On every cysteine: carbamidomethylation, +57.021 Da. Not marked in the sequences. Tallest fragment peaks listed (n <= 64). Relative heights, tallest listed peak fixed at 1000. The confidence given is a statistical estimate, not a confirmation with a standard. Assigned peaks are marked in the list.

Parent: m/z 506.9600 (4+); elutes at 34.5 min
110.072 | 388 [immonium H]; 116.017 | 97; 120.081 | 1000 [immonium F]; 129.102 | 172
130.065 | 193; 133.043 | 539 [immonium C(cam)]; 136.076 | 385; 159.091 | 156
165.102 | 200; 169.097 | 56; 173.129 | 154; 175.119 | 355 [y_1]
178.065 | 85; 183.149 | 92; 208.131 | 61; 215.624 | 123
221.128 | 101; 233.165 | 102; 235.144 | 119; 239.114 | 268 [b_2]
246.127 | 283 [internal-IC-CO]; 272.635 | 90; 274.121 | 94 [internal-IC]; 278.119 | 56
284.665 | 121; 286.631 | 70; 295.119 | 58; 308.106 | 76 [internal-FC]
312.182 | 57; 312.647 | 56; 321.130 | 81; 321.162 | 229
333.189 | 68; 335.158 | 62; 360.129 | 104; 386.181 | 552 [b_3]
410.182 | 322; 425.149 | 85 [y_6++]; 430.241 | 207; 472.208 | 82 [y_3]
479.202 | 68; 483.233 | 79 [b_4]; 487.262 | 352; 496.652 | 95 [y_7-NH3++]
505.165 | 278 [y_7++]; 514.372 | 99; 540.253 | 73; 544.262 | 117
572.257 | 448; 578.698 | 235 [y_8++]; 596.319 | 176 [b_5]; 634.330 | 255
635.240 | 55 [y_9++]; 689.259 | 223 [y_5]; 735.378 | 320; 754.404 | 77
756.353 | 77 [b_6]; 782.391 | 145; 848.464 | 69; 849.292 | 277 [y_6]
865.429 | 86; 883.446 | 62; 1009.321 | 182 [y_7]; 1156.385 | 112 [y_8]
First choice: THFPICIFCCGCCHR
Confidence in the match: 99%
Competing matches: none in contention
Mods: only the fixed ones | Precursor error: +0.6 ppm | Explained intensity: 49% | Bond coverage: 11 of 14 | From protein: Hepcidin (HAMP, P81172) | Protein positions: 61-75 | Order not shown by the fragments: T1-H2, G11-C12, C13-H14

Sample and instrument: The sample was taken from Homo sapiens. The sample: material: urine; clinical group: healthy; extract: protein fraction (ultrafiltration retentate, digested); fraction: fraction 7-9; method: LC-MS/MS, Q Exactive. These are HCD spectra.